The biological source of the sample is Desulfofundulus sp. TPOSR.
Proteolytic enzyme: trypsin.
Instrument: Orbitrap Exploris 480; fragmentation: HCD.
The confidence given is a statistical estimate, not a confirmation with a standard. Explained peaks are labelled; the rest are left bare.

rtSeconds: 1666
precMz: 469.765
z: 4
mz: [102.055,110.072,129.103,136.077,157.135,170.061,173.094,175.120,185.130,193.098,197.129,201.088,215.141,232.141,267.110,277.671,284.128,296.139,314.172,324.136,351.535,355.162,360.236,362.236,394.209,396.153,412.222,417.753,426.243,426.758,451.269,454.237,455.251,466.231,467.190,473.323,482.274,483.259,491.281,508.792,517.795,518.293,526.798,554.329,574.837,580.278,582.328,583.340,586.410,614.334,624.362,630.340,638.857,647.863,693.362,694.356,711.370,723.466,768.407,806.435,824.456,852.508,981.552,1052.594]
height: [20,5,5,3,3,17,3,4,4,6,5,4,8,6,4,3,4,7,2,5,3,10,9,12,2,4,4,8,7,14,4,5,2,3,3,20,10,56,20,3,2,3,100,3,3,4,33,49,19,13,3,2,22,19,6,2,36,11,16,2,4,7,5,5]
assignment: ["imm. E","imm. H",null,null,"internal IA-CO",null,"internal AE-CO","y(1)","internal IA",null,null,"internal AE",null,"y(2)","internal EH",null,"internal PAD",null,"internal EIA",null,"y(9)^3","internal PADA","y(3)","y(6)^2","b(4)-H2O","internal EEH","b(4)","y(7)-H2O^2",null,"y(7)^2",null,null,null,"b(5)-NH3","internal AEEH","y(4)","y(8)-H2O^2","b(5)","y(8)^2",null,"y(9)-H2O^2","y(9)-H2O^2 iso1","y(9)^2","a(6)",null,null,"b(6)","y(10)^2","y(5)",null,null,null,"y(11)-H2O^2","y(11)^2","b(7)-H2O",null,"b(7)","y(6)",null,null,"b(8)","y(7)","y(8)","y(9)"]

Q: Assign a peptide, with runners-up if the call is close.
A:
- KPADAVEIAEEHLLKGR 99%

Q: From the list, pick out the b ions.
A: b4, b5, b6, b7 and b8.